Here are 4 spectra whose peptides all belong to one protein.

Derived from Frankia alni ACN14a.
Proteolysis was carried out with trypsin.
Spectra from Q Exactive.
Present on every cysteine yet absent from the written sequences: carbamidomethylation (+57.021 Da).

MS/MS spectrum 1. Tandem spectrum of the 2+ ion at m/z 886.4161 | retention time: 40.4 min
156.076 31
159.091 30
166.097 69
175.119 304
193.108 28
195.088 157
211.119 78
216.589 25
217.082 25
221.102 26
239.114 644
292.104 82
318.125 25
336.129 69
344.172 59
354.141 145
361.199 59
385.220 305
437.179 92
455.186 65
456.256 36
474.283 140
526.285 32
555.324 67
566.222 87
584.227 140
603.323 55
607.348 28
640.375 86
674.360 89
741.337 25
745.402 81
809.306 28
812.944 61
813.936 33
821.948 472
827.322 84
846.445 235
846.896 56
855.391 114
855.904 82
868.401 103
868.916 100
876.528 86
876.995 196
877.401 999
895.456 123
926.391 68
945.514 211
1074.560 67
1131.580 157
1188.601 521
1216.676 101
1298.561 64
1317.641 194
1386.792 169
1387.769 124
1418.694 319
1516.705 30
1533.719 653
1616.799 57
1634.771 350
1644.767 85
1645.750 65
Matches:
- HTDTEGGEVTAAELWR (prob. 0.99)
Fragment ions:
175.119,y1
361.199,y2
474.283,y3
603.323,y4
674.360,y5
745.402,y6
846.445,y7
945.514,y8
1074.560,y9
1131.580,y10
1188.601,y11
1317.641,y12
1418.694,y13
1533.719,y14
1634.771,y15
239.114,b2
354.141,b3
455.186,b4
584.227,b5
827.322,b8
926.391,b9
1298.561,b13
344.172,y2-17
1516.705,y14-17
221.102,b2-18
336.129,b3-18
437.179,b4-18
566.222,b5-18
809.306,b8-18
211.119,a2
877.401,precursor-18(2+)
217.082,int(TD)
159.091,immonium W
Further peaks fit a co-eluting peptide: RLDAVPGADRLPYSLK, 2+, precursor 886.00. Ions: b3 385.220, b4 456.256, b5 555.324, y5 607.348, y7 876.528, y11 1216.676

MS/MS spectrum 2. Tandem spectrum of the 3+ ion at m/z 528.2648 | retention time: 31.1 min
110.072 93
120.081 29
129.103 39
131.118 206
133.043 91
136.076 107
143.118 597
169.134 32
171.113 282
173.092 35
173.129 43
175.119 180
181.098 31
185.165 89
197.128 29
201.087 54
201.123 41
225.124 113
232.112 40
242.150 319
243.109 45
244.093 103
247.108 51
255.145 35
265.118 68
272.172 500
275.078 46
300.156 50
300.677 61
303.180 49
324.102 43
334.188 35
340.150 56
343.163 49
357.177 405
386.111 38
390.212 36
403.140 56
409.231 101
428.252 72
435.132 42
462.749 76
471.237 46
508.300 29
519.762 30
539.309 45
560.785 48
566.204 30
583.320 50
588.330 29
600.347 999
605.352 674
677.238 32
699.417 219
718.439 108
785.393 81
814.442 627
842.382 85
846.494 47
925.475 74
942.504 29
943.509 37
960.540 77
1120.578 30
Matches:
- AVEYCNQLPVHPR (prob. 0.99)
Fragment ions:
175.119,y1
272.172,y2
409.231,y3
508.300,y4
605.352,y5
303.180,y5(2+)
718.439,y6
846.494,y7
960.540,y8
1120.578,y9
560.785,y9(2+)
171.113,b2
300.156,b3
255.145,y2-17
588.330,y5-17
943.509,y8-17
143.118,a2
334.188,int(PVH)
403.140,int(CNQ)
566.204,int(YCNQ)
110.072,immonium H
133.043,immonium C(cam)
136.076,immonium Y

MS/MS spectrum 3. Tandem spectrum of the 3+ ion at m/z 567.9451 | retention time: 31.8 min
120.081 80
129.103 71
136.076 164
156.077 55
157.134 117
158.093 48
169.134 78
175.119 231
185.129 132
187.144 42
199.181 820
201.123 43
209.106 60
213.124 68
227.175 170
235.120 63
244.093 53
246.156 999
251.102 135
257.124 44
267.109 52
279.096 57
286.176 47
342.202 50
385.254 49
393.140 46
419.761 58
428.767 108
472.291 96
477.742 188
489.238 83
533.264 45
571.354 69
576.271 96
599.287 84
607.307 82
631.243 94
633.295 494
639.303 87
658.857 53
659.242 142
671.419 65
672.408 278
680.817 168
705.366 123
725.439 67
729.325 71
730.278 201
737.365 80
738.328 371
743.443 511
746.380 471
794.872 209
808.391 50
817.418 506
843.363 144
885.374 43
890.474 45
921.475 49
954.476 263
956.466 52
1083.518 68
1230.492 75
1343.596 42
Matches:
- ILDYNEHALGSGADAR (prob. 0.99)
Fragment ions:
175.119,y1
246.156,y2
489.238,y5
576.271,y6
633.295,y7
746.380,y8
817.418,y9
954.476,y10
477.742,y10(2+)
1083.518,y11
599.287,y12(2+)
680.817,y13(2+)
738.328,y14(2+)
794.872,y15(2+)
227.175,b2
342.202,b3
158.093,y1-17
1343.596,y13-17
729.325,y14-18(2+)
199.181,a2
157.134,int(AL-28)
185.129,int(AL)
209.106,int(HA)
244.093,int(NE)
251.102,int(DY-28)
267.109,int(EH)
279.096,int(DY)
393.140,int(DYN)
136.076,immonium Y

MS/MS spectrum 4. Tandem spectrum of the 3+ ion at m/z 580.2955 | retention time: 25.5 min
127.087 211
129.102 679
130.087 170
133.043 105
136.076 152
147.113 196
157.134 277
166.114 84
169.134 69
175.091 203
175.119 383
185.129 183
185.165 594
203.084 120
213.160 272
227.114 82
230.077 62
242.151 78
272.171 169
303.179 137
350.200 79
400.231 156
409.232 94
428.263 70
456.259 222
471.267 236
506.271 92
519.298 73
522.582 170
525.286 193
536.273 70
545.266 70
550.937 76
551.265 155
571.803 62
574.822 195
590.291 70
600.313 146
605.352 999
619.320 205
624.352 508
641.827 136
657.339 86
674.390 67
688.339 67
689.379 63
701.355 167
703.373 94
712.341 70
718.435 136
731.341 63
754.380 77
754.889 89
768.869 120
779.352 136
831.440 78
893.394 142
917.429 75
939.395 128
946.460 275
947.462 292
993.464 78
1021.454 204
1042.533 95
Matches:
- RAVEYCNQLPVHPR (prob. 0.90)
Fragment ions:
175.119,y1
272.171,y2
409.232,y3
605.352,y5
303.179,y5(2+)
718.435,y6
456.259,b4
619.320,b5
779.352,b6
893.394,b7
1021.454,b8
428.263,a4
993.464,a8
133.043,immonium C(cam)
136.076,immonium Y

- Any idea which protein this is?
  2-isopropylmalate synthase (leuA, Q0RDJ1).

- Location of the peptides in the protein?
  RAVEYCNQLPVHPR (325-338), AVEYCNQLPVHPR (326-338), HTDTEGGEVTAAELWR (431-446), ILDYNEHALGSGADAR (517-532).

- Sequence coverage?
  8% of the protein: 46 of 599 residues.